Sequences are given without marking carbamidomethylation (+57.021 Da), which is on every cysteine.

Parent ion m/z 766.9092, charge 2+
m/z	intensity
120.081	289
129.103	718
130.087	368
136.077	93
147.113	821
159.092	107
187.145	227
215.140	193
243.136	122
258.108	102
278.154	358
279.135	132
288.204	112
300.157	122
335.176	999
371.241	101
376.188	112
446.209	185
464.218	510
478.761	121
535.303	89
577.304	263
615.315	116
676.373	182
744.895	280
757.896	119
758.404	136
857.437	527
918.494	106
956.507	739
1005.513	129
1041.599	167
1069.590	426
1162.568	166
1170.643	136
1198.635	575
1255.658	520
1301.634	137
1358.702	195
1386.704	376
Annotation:
  129.103 y1-H2O
  130.087 y1-NH3
  147.113 y1
  187.145 a2
  215.140 b2
  243.136 EL internal
  278.154 y2
  300.157 IEG internal
  335.176 y3
  371.241 b3
  446.209 y4-H2O
  464.218 y4
  478.761 b8^2+
  535.303 b9^2+
  577.304 y5
  615.315 b5
  676.373 y6
  757.896 precursor-H2O^2+
  758.404 precursor-H2O^2+ 13C
  857.437 b7
  918.494 y8
  956.507 b8
  1041.599 a9
  1069.590 b9
  1162.568 y10
  1170.643 a10
  1198.635 b10
  1255.658 b11
  1301.634 y11-NH3
  1358.702 a12
  1386.704 b12
Proposed sequence: TLRDELEVIEGMK
Assignment confidence: 99%
Alternatives: nothing close
PTMs: none
Molecular formula: C65H113N17O23S
Precursor error: +8.0 ppm
Explained intensity: 88%
Backbone bonds with an ion: 9 of 12
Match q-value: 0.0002
Organism: Nematostella vectensis
Observed mass: 1531.804 Da

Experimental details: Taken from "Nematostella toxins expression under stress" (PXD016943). The sample is from Nematostella vectensis. Sample details: material: whole polyps (3 females pooled); strain: North Carolina population; treatment: control (20 °C, normal conditions). Peptides were produced with trypsin as the protease. These are HCD spectra acquired on Q Exactive.